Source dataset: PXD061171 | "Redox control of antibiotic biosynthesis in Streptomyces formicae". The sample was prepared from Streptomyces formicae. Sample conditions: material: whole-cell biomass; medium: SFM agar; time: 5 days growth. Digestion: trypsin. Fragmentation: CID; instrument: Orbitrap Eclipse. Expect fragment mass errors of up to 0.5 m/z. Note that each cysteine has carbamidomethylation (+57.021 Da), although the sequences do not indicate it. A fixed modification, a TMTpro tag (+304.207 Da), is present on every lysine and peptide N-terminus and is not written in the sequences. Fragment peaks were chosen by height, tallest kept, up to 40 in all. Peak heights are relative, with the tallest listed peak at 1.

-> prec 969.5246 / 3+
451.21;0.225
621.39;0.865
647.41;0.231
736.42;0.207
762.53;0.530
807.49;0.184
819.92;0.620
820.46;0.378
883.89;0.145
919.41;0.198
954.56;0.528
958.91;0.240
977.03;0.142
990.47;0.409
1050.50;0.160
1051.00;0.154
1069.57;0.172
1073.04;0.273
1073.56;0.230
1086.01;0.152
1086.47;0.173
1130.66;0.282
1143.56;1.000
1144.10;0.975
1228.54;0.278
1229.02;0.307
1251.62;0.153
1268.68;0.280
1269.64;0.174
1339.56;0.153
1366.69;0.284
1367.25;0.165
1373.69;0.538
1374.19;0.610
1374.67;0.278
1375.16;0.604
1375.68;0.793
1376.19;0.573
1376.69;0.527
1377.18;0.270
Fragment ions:
m/z 451.21: y1 +K
m/z 621.39: y3 +GL
m/z 736.42: y4 +D
m/z 807.49: y5 +A
m/z 954.56: y6 +F
m/z 1069.57: y7 +D
m/z 1268.68: y9 +QA
m/z 958.91: y12^2 +TKD
m/z 1073.04: y14^2 +LD
m/z 1130.66: y15^2 +D
m/z 647.41: b3 +QVD
m/z 990.47: b6 +DLD
m/z 819.92: b9^2 +TKD
m/z 883.89: b10^2 +Q
m/z 919.41: b11^2 +A
m/z 977.03: b12^2 +D
m/z 1050.50: b13^2 +F
m/z 1086.47: b14^2 +A
m/z 1143.56: b15^2 +D
m/z 1229.02: b17^2 +GL
m/z 1251.62: y9-NH3
m/z 1366.69: y10-NH3
m/z 762.53: b8^2 or b4
m/z 1269.64: y9 isotope
Leading candidate: QVDDLDTKDQADFADGLK
Conf.: 0.99
Modifications: only the fixed ones
Mass error: +1.0 ppm
Share of listed intensity explained: 54%
Bond coverage: 11 of 17
From protein: Small secreted protein (KY5_4363, A0A291QCF2)
Order taken from the database: Q1-D3, L5-D6, T7-D9, G16-L17